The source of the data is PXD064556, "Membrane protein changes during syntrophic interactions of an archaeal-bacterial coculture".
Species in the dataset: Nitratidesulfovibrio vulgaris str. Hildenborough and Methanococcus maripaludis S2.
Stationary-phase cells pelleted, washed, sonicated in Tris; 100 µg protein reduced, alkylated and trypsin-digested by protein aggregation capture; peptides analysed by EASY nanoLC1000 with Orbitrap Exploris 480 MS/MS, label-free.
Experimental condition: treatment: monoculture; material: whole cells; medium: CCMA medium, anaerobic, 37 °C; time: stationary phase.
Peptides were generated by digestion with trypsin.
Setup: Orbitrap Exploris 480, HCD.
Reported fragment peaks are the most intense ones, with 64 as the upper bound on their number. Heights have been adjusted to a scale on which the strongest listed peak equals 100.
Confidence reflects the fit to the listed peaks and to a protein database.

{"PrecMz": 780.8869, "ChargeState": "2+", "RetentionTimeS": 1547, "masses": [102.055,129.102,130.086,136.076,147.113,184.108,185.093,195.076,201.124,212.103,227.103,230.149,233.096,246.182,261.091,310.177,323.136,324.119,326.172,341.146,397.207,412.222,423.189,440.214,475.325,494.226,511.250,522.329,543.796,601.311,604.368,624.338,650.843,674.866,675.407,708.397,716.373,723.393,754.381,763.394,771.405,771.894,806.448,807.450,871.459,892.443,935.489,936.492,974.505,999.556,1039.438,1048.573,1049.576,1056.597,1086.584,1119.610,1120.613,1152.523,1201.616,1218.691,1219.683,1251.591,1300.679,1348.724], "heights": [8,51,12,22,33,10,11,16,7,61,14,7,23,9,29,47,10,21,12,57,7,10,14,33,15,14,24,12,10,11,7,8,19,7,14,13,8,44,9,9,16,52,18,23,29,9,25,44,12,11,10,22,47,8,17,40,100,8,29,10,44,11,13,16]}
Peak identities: 147.113 y1 +K, 310.177 y2 +Y, 522.329 y4 +LV, 708.397 y6 +AD, 871.459 y7 +Y, 999.556 y8 +K, 1086.584 y9 +S, 543.796 y9^2, 1201.616 y10 +D, 601.311 y10^2, 1300.679 y11 +V, 650.843 y11^2, 716.373 y12^2 +M, 261.091 b2 +EM, 1039.438 b9, 1152.523 b10 +L, 1251.591 b11 +V, 129.102 y1-18, 130.086 y1-17, 102.055 a1, 233.096 a2, 494.226 DSKY internal, 136.076 Y immonium
First choice: EMVDSKYADLVYK
Conf.: very strong, 99%
PTMs: none
Molecular formula: C70H109N15O23S
Matched intensity: 32%
Bond coverage: 11 of 12
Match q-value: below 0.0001
Probable co-eluting peptide: NPEVALEMAETKVK [z=2] - 212.103 b2, 246.182 y2, 341.146 b3, 440.214 b4, 475.325 y4, 511.250 b5, 604.368 y5, 624.338 b6, 675.407 y6, 806.448 y7, 935.489 y8, 1048.573 y9, 1119.610 y10